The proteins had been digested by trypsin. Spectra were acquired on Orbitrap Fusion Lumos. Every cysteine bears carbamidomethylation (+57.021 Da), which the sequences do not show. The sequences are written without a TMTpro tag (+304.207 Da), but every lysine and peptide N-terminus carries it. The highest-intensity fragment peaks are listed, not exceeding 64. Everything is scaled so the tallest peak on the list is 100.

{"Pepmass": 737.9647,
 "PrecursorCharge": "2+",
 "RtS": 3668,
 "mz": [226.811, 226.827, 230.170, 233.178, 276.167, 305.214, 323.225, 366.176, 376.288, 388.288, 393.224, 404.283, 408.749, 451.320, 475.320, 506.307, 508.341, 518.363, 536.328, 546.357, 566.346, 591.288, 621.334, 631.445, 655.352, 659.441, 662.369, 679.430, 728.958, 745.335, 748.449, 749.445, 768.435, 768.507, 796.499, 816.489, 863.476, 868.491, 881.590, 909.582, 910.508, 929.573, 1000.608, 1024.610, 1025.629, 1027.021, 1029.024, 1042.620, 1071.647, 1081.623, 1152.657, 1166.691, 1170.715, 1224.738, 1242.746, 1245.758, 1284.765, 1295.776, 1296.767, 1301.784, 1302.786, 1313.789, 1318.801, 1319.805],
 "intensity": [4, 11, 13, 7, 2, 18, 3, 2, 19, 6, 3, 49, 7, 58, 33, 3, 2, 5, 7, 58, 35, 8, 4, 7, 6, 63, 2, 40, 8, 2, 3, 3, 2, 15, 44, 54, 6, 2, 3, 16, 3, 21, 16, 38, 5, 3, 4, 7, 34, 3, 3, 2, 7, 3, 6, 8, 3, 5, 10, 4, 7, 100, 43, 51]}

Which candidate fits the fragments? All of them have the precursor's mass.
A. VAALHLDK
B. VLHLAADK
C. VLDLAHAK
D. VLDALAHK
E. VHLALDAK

A

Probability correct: 99%
Annotation: b4 (659.441) | y1 (451.320) | b3 (546.357) | y4 (816.489) | b1 (404.283) | b5 (796.499) | y3 (679.430) | b7 (1024.610) | y2 (566.346) | y7 (1071.647) | b2 (475.320) | y5 (929.573) | a1 (376.288) | cleaved tag (305.214) | y6 (1000.608) | b6 (909.582) | a5 (768.507) | precursor-H2O++ (728.958) | y4++ (408.749) | a4 (631.445) | y7++ (536.328) | a3 (518.363) | a6 (881.590) | internal AALH (393.224) | internal HLD (366.176)